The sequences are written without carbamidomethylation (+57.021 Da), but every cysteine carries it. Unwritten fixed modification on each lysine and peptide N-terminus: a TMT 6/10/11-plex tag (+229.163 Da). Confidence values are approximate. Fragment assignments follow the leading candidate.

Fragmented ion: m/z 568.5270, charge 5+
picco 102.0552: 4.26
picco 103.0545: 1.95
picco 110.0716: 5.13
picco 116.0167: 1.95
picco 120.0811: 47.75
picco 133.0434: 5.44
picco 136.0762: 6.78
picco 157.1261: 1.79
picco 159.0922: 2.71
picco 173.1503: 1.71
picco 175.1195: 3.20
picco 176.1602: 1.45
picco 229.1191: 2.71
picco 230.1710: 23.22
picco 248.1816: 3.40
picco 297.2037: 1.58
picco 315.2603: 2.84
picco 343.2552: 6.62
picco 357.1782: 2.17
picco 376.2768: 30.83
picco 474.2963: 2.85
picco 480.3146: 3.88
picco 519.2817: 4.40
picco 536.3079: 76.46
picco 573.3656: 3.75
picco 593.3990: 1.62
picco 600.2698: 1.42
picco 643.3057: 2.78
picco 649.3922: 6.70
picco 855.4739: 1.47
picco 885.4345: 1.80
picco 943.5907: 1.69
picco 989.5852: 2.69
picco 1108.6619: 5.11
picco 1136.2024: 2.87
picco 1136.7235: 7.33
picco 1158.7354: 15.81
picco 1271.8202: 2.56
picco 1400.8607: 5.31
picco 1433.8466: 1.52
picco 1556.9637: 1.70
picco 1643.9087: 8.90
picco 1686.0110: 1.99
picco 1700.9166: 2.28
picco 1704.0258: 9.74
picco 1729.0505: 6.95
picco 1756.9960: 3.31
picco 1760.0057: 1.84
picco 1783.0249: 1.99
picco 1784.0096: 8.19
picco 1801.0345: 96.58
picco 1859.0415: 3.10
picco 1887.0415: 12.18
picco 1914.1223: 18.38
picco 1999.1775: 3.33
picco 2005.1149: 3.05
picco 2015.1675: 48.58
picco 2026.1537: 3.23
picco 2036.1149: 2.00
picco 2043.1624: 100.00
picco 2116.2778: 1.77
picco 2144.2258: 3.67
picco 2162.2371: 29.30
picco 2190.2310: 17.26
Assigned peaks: 102.06 -> immonium E, 120.08 -> immonium F, 133.04 -> immonium C(cam), 229.12 -> int. DI, 230.17 -> tag ion, 315.26 -> a1, 343.26 -> b1, 376.28 -> y1, 474.30 -> b2, 519.28 -> y2-17, 536.31 -> y2, 573.37 -> b3, 649.39 -> y3, 1158.74 -> b6, 1271.82 -> b7, 1400.86 -> b8, 1556.96 -> b9, 1686.01 -> b10, 1783.02 -> b11-18, 1784.01 -> b11-17, 1801.03 -> b11, 1914.12 -> b12, 2015.17 -> a13, 2043.16 -> b13, 2162.24 -> a14, 2190.23 -> b14
Leading candidate: IMVIKDIEREDIEFICK
Confidence: confident, 99%
Error: -0.6 ppm
Bonds covered: 14 of 16
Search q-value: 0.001
Source protein: T-complex protein 1 subunit delta (CCT4, P50991)
Protein's organism: Homo sapiens
Precursor neutral mass: 2837.599 Da
Residues whose order the peaks leave open: I4-D6

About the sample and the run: Species of origin: Homo sapiens. The sample: strain: iPSC line with NKX2-1 GFP and SFTPC tdTomato reporters; material: iPSC-derived alveolar epithelial type 2 cells; genotype: doxycycline-inducible KRAS G12D in AAVS1; extract: whole proteome; tmt mix: doxycycline vs vehicle. Peptides were generated by digestion with trypsin. Mass spectrometer used: Q Exactive HF-X. Charge deconvolution was applied to those fragments whose charge was readable.